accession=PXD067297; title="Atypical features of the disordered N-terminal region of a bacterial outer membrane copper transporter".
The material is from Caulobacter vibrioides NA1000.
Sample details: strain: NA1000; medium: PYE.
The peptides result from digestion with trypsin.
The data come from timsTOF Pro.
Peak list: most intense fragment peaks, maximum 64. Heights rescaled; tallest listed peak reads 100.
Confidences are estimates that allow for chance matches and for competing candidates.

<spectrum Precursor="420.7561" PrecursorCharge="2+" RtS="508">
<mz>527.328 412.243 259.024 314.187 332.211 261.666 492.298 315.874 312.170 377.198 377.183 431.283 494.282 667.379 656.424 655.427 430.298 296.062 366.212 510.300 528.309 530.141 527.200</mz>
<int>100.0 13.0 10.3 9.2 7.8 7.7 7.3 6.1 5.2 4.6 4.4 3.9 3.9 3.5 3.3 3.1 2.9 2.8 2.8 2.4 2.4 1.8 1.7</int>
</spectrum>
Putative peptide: QGKPVVGR (prob. 40%)
Neutral mass: 839.498 Da
Annotated peaks: 527.328 y5, 655.427 y6, 314.187 b3, 510.300 b5, 492.298 b5-H2O, 412.243 precursor-NH3^2+